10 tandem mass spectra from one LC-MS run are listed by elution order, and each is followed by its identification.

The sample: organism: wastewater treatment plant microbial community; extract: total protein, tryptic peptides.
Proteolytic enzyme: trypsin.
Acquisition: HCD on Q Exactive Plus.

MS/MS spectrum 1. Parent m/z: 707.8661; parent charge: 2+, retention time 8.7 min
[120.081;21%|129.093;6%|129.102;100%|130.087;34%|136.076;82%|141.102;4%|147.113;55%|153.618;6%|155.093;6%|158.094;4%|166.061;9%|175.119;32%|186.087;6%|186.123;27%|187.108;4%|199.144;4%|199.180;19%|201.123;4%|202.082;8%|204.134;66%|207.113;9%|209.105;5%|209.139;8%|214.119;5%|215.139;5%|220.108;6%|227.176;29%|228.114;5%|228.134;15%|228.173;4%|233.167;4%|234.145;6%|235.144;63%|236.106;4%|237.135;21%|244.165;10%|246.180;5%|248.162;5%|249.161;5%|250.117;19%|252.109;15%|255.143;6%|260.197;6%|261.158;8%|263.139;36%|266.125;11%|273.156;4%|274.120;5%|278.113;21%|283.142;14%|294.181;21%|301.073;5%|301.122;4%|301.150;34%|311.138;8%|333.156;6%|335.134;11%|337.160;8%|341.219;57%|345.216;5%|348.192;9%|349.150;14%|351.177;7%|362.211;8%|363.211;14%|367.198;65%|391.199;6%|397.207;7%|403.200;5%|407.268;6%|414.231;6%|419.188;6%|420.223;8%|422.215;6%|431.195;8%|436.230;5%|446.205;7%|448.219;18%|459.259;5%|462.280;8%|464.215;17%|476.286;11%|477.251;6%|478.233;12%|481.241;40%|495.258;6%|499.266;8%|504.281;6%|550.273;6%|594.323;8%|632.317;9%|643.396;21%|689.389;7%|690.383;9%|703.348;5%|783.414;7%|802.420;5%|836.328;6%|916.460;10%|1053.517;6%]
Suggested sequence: YVVHNVAHQYGK
Posterior probability: 99%
Theoretical neutral mass: 1413.7153 Da | Precursor mass error: +1.6 ppm | Cleavages seen: 10 of 11 | Neutral mass: 1413.718 Da
Peak identities: 129.10 y1-H2O; 130.09 y1-NH3; 136.08 Y immonium; 147.11 y1; 186.12 y2-H2O; 187.11 y2-NH3; 204.13 y2; 235.14 a2; 263.14 b2; 337.16 AHQ internal; 349.15 QYG internal; 351.18 VHN internal; 362.21 b3; 367.20 y3; 422.22 HNVA internal; 436.23 VAHQ internal; 478.23 y4-NH3; 495.26 y4; 499.27 b4; 632.32 y5; 703.35 y6; 783.41 b7; 802.42 y7; 916.46 y8; 1053.52 y9

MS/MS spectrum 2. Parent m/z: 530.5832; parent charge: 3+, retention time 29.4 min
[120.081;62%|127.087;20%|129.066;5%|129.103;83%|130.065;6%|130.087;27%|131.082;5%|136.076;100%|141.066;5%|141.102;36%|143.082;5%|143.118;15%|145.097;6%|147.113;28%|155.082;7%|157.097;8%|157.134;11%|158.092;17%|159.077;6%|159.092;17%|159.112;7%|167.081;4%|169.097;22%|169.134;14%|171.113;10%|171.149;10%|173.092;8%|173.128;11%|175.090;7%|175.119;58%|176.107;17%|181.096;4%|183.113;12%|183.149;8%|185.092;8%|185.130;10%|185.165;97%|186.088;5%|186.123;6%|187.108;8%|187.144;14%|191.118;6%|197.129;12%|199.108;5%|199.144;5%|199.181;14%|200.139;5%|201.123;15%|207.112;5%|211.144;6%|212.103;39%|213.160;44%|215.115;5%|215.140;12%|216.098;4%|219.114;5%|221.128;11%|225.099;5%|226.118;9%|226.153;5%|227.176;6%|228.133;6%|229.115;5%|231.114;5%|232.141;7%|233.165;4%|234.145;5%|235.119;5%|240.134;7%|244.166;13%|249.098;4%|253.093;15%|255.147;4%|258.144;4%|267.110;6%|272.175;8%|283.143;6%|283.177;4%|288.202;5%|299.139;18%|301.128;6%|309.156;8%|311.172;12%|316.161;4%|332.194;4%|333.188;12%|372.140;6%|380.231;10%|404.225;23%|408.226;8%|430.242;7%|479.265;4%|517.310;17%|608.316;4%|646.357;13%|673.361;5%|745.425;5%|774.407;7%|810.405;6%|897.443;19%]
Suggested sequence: YYHDHEVEIATGR
Posterior probability: 99%
Theoretical neutral mass: 1588.7270 Da | Precursor mass error: +0.5 ppm | Cleavages seen: 7 of 12 | Neutral mass: 1588.728 Da
Peak identities: 136.08 Y immonium; 158.09 y1-NH3; 175.12 y1; 215.12 y2-NH3; 232.14 y2; 299.14 a2; 316.16 y3-NH3; 333.19 y3; 404.23 y4; 517.31 y5; 646.36 y6; 745.43 y7

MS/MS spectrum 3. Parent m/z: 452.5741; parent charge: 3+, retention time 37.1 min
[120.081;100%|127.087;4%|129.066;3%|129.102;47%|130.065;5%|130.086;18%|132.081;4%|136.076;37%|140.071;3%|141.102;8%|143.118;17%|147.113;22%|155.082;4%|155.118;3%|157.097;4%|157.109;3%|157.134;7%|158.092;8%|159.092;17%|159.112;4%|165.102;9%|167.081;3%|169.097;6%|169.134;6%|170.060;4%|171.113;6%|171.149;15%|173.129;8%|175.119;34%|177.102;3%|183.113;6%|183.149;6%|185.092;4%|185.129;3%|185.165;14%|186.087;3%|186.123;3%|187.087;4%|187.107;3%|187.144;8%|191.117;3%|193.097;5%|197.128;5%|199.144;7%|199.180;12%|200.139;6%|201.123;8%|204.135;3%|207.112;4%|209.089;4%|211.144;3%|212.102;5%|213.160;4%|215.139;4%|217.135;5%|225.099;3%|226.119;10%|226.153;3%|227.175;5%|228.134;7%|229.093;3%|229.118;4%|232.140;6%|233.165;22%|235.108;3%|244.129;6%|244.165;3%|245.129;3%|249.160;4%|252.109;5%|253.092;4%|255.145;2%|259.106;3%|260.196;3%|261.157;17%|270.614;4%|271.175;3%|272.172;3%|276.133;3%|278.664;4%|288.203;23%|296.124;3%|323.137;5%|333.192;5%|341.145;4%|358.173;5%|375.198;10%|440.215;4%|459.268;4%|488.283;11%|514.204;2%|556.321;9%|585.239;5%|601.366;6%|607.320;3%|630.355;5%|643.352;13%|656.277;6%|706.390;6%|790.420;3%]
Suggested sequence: FDHNAAVLLNNK
Posterior probability: 99%
Theoretical neutral mass: 1354.6993 Da | Precursor mass error: +0.8 ppm | Cleavages seen: 8 of 11 | Protein match: Large ribosomal subunit protein uL14 (rplN, A0A6A7RWQ8) | Neutral mass: 1354.700 Da
Peak identities: 120.08 F immonium; 129.10 y1-H2O; 130.09 y1-NH3; 147.11 y1; 235.11 a2; 244.13 y2-NH3; 261.16 y2; 358.17 y3-NH3; 375.20 y3; 488.28 y4; 514.20 b4; 585.24 b5; 601.37 y5; 656.28 b6

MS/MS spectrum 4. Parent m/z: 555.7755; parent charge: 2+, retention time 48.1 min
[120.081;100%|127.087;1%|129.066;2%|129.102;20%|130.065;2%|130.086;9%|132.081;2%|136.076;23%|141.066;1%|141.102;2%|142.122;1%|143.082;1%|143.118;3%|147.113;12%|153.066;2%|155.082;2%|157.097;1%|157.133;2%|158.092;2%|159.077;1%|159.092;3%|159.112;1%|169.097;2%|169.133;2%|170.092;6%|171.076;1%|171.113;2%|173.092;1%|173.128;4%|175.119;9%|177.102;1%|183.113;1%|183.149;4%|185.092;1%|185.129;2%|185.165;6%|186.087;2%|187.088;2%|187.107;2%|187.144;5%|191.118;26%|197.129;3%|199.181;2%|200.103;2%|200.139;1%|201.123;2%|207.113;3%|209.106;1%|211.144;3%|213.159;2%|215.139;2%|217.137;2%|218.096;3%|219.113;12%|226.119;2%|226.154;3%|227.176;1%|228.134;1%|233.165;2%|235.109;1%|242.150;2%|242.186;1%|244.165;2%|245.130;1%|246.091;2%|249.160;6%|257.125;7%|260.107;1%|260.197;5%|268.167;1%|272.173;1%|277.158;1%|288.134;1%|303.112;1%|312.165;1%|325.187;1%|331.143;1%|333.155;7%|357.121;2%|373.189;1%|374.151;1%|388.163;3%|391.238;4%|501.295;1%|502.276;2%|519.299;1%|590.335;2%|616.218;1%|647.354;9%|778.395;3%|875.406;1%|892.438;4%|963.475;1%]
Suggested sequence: FANMGAQMLK
Posterior probability: 99%
Theoretical neutral mass: 1109.5362 Da | Precursor mass error: +0.2 ppm | Cleavages seen: 9 of 9 | Neutral mass: 1109.536 Da
Peak identities: 120.08 F immonium; 129.07 GA internal; 129.10 y1-H2O; 130.09 y1-NH3; 147.11 y1; 158.09 AN-CO internal; 186.09 AN internal; 191.12 a2; 200.10 AQ internal; 217.14 ML-CO internal; 218.10 NM-CO internal; 219.11 b2; 242.19 y2-H2O; 245.13 ML internal; 246.09 NM internal; 257.13 GAQ internal; 260.11 QM internal; 260.20 y2; 303.11 NMG internal; 331.14 AQM internal; 333.16 b3; 373.19 QML internal; 374.15 ANMG internal; 388.16 MGAQ internal; 391.24 y3; 519.30 y4; 590.34 y5; 647.35 y6; 778.40 y7; 875.41 y8-NH3; 892.44 y8; 963.48 y9

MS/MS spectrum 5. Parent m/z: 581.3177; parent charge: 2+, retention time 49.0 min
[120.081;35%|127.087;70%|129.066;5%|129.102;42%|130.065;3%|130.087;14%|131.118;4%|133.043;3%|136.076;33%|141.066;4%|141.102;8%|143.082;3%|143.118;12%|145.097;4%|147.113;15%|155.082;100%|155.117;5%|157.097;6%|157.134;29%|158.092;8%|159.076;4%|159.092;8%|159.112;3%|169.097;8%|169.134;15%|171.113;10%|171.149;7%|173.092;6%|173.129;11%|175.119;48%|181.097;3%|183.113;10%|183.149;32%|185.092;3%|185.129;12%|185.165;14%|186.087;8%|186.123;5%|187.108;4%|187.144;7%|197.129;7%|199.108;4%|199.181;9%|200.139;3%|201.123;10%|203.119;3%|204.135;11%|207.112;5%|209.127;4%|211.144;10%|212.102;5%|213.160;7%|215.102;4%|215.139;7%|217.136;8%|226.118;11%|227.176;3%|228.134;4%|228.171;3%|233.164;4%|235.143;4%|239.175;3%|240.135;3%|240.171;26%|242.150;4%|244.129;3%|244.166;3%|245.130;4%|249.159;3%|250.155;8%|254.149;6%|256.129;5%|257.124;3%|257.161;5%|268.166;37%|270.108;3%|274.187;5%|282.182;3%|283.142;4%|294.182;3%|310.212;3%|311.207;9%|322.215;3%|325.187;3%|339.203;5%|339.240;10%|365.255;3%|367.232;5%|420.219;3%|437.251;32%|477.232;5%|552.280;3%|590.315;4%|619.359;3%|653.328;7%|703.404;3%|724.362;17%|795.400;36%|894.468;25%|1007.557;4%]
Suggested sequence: GPIVAATDYVR
Posterior probability: 99%
Theoretical neutral mass: 1160.6190 Da | Precursor mass error: +1.6 ppm | Cleavages seen: 9 of 10 | Protein match: Pyruvate dehydrogenase E1 component (aceE, A0A6A7RN62) | Neutral mass: 1160.621 Da
Peak identities: 127.09 a2; 136.08 Y immonium; 143.08 AA internal; 143.12 VA-CO internal; 145.10 AT-CO internal; 155.08 b2; 158.09 y1-NH3; 171.11 VA internal; 173.09 AT internal; 175.12 y1; 183.15 PI-CO internal; 185.17 IV-CO internal; 211.14 PI internal; 213.16 IV internal; 226.12 AAT-H2O internal; 240.17 a3; 242.15 VAA internal; 244.13 AAT internal; 250.16 b3-H2O; 257.16 y2-NH3; 268.17 b3; 274.19 y2; 310.21 PIV internal; 339.24 a4; 367.23 b4; 437.25 y3; 552.28 y4; 653.33 y5; 724.36 y6; 795.40 y7; 894.47 y8; 1007.56 y9

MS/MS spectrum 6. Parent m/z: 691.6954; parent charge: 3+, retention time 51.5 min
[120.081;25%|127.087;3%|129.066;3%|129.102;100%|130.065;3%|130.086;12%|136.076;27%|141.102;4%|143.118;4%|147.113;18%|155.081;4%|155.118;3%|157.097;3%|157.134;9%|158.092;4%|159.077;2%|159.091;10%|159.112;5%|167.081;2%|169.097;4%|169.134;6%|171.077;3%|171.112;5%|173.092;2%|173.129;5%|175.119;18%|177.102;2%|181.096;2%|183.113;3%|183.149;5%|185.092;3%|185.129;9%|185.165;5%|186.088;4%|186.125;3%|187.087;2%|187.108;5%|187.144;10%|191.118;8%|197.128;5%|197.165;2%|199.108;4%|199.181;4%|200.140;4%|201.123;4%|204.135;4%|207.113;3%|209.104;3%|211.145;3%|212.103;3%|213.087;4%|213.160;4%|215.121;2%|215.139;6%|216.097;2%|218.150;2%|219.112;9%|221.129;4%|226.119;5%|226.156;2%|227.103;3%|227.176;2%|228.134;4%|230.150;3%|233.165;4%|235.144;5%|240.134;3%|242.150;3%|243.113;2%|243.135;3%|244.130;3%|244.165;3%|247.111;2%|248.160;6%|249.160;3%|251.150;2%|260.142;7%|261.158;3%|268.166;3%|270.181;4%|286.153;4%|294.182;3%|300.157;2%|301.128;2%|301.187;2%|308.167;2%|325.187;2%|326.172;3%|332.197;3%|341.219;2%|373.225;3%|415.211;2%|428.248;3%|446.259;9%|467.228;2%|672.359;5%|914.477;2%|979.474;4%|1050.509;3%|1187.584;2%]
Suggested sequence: MKLETLAVHAGYSPEPTTK
Posterior probability: 99%
Theoretical neutral mass: 2072.0612 Da | Precursor mass error: +1.5 ppm | Cleavages seen: 8 of 18 | Protein match: O-acetylhomoserine sulfhydrylase (ACCUM_2828, A0A5S4EI21) | Neutral mass: 2072.064 Da
Peak identities: 129.10 y1-H2O; 130.09 y1-NH3; 136.08 Y immonium; 147.11 y1; 215.12 y4-NH3++; 230.15 y2-H2O; 243.11 b2-NH3; 248.16 y2; 260.14 b2; 373.23 b3; 428.25 y4-H2O; 446.26 y4; 672.36 y6; 979.47 y9; 1050.51 y10

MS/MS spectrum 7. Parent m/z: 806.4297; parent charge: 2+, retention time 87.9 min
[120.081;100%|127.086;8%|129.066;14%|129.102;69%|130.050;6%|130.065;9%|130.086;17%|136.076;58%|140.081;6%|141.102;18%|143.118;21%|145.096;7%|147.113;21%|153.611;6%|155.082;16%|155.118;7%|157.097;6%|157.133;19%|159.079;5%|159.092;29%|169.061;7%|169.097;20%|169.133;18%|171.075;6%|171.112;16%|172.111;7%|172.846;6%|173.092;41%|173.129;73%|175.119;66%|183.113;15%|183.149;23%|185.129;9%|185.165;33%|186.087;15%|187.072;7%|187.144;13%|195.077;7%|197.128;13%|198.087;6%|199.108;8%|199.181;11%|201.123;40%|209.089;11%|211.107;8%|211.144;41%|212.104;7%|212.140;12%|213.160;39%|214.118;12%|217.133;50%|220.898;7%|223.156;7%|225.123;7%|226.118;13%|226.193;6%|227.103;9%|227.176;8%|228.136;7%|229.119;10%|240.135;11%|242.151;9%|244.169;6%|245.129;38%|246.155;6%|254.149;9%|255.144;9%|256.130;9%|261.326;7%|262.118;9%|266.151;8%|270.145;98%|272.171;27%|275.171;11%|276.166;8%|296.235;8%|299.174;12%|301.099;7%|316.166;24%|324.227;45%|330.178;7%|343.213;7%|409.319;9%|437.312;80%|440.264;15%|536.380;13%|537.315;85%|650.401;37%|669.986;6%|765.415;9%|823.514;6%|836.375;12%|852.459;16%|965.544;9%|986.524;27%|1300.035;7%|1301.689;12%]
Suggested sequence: SLGQFNLSDIPPAPR
Posterior probability: 99%
Theoretical neutral mass: 1610.8417 Da | Precursor mass error: +2.0 ppm | Cleavages seen: 10 of 14 | Neutral mass: 1610.845 Da
Peak identities: 120.08 F immonium; 173.13 a2; 175.12 y1; 183.11 b2-H2O; 201.12 b2; 240.14 b3-H2O; 255.14 y2-NH3; 266.15 PPA internal; 272.17 y2; 299.17 LGQ internal; 343.21 y3; 440.26 y4; 537.32 y5; 650.40 y6; 765.42 y7; 852.46 y8; 965.54 y9

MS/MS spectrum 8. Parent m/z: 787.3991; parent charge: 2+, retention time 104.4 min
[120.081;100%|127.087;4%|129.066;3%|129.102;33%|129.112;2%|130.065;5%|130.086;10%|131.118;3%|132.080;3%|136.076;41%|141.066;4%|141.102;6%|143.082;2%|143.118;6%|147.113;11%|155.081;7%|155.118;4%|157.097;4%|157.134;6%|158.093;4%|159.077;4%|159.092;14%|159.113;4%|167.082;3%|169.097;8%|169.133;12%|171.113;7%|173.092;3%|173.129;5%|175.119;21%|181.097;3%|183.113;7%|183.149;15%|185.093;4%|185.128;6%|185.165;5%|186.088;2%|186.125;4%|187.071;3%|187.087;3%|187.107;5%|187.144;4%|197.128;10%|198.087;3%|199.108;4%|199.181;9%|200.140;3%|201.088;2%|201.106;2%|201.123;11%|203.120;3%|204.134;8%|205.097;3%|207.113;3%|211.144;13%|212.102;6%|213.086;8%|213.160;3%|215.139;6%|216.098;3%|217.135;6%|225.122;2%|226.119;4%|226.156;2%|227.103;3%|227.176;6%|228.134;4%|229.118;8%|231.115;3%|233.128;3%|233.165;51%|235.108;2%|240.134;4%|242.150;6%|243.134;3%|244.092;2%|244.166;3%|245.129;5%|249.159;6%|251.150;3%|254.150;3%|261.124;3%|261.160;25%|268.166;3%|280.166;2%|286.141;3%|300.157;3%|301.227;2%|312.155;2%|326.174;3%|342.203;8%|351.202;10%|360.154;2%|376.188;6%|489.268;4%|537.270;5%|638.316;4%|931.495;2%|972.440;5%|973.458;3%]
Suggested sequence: FLLDLGYNTGEFGK
Posterior probability: 99%
Theoretical neutral mass: 1572.7824 Da | Precursor mass error: +0.8 ppm | Cleavages seen: 8 of 13 | Protein match: Arylsulfatase (E4Q23_04085, A0ABX1TS31) | Neutral mass: 1572.784 Da
Peak identities: 120.08 F immonium; 129.10 y1-H2O; 130.09 y1-NH3; 136.08 Y immonium; 147.11 y1; 186.13 y2-H2O; 187.11 y2-NH3; 204.13 y2; 233.17 a2; 261.16 b2; 286.14 DLG internal; 342.20 LLD internal; 351.20 y3; 489.27 b4; 537.27 y5; 638.32 y6; 972.44 y9

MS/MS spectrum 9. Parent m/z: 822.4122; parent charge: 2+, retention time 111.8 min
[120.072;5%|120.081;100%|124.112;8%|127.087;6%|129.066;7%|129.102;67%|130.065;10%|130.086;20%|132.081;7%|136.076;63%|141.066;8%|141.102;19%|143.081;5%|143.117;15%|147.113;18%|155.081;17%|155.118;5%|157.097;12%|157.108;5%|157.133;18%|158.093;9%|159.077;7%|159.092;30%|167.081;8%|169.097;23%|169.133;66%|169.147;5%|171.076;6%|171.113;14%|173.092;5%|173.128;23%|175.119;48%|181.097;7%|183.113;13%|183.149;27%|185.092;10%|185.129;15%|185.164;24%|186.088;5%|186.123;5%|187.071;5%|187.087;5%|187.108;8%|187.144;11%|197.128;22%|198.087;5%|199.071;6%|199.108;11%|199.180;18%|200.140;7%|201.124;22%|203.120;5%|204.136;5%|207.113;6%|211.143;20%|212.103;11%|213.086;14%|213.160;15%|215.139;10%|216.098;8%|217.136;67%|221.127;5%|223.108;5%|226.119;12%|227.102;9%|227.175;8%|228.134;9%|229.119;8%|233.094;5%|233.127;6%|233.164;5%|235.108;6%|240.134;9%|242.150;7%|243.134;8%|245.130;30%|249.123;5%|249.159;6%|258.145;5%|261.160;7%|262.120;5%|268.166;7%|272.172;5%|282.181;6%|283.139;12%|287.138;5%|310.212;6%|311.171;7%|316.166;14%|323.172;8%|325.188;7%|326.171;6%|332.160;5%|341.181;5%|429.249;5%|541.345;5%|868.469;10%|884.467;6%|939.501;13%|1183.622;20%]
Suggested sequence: IMTDPFAGQLTFFR
Posterior probability: 90%
Theoretical neutral mass: 1642.8177 Da | Precursor mass error: -4.8 ppm | Cleavages seen: 5 of 13 | Protein match: Elongation factor G (fusA, D8PCU9) | Neutral mass: 1642.810 Da
Peak identities: 120.08 F immonium; 157.11 y1-H2O; 158.09 y1-NH3; 175.12 y1; 217.14 a2; 245.13 b2; 316.17 PFA internal; 868.47 y7; 939.50 y8; 1183.62 y10

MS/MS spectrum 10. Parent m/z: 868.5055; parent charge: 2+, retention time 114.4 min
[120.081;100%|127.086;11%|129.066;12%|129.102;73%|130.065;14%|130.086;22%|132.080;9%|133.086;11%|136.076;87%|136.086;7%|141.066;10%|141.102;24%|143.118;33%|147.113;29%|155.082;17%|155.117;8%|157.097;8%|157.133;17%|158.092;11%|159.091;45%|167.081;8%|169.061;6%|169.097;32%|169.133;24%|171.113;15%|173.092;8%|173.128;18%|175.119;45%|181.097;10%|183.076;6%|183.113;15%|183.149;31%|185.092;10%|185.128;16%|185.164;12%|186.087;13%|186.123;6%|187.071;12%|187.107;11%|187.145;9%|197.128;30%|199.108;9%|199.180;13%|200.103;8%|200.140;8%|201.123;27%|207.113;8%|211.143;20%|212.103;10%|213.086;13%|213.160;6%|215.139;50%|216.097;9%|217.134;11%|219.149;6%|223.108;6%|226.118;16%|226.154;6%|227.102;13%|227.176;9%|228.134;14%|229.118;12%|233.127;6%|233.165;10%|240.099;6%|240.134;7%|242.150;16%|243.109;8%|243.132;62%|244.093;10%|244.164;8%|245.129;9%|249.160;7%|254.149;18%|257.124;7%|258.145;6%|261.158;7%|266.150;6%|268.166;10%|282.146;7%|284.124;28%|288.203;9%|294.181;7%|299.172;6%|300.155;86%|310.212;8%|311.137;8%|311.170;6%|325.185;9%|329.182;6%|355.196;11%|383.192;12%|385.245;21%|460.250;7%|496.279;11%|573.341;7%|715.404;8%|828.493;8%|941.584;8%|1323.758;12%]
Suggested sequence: IEGIPADVLIAALNQAK
Posterior probability: 99%
Theoretical neutral mass: 1734.9880 Da | Precursor mass error: +4.9 ppm | Cleavages seen: 9 of 16 | Protein match: Polyribonucleotide nucleotidyltransferase (pnpA, R4YZK4) | Neutral mass: 1734.996 Da
Peak identities: 129.10 y1-H2O; 130.09 y1-NH3; 147.11 y1; 200.14 y2-H2O; 201.12 y2-NH3; 215.14 a2; 243.13 b2; 268.17 GIP internal; 282.15 b3-H2O; 284.12 PAD internal; 299.17 ALN internal; 300.16 b3; 329.18 y3-NH3; 383.19 PADV internal; 460.25 y4; 496.28 PADVL internal; 573.34 y5; 715.40 y7; 828.49 y8; 941.58 y9; 1323.76 y13